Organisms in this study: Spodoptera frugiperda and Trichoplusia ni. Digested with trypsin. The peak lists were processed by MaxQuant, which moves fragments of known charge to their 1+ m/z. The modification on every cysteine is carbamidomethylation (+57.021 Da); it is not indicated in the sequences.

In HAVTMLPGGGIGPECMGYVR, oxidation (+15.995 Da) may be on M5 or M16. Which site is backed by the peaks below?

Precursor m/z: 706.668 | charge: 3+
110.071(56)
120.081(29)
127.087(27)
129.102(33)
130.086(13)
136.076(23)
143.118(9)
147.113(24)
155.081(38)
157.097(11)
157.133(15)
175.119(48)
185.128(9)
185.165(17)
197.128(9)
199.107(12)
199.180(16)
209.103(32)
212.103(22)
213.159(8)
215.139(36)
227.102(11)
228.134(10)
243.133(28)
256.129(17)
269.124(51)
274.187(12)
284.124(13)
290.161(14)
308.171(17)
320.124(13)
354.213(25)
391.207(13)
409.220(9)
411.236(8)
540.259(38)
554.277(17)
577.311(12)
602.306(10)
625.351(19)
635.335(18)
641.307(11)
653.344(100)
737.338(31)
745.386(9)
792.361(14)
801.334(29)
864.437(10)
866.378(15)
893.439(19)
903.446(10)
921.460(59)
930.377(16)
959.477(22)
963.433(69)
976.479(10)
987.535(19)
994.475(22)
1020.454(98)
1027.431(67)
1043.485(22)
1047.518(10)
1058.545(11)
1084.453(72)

The site is M16: HAVTMLPGGGIGPECM(ox)GYVR. The site that agrees with b6 at 653.344, y8 at 1027.431 and y9 at 1084.453 is M16 and not M5.

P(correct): 99%
Peak annotations:
653.34 → b6
1020.45 → y9-CH4SO
1084.45 → y9
963.43 → b19-H2O^2+
1027.43 → y8
921.46 → b10
110.07 → imm(H)
269.12 → internal-PGGG
175.12 → y1
540.26 → b5
155.08 → internal-PG
209.10 → b2
737.34 → y6-CH4SO
801.33 → y6
127.09 → internal-PG-CO
136.08 → imm(Y)
212.10 → internal-PGG
625.35 → a6
635.34 → b6-H2O
308.17 → b3
930.38 → y7
866.38 → y7-CH4SO
290.16 → b3-H2O
391.21 → b4-H2O
284.12 → internal-GPE
274.19 → y2
577.31 → y5-CH4SO
199.11 → internal-PE-CO
227.10 → internal-PE
641.31 → y5
864.44 → b9
903.45 → b10-H2O
228.13 → internal-GGI
409.22 → b4